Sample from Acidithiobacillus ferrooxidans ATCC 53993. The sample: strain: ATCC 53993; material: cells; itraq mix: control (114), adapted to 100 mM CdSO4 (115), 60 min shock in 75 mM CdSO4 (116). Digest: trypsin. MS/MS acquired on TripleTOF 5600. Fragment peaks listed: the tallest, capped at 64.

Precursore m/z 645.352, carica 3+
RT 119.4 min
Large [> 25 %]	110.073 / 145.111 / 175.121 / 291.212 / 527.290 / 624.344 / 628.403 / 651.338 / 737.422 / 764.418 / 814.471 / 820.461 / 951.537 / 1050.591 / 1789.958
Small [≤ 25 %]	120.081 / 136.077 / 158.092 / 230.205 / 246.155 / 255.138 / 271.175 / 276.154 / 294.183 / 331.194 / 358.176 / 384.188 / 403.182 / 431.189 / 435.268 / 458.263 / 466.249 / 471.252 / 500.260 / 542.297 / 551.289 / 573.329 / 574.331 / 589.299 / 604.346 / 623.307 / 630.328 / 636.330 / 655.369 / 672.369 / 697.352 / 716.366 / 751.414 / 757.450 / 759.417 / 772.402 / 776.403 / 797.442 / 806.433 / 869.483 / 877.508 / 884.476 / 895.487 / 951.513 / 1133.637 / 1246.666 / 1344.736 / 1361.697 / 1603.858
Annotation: 110.073 -> H immonium | 158.092 -> y1-NH3+ | 175.121 -> y1+ | 271.175 -> y2-NH3+ | 358.176 -> PLM[Oxidation] internal | 527.290 -> b4+ | 589.299 -> b10++ | 624.344 -> b5+ | 628.403 -> y6+ | 737.422 -> b6+ | 757.450 -> y7+ | 797.442 -> y8-NH3+ | 814.471 -> y8+ | 820.461 -> b7-CH4SO+ | 884.476 -> b7+ | 951.537 -> y9+ | 1050.591 -> y10+ | 1133.637 -> y11-CH4SO+
First choice: [iTRAQ4plex]-LGPDPLM[Oxidation]VHGEGLGILR (confidence 0.99)
Formula: C83[13C]3H144N23[15N]O24S
Monoisotopic mass: 1933.0577 Da
Backbone bonds with an ion: 9 of 16
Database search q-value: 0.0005
Protein's organism: Acidithiobacillus ferrooxidans
Residues whose order the peaks leave open: L1-D4, G12-L16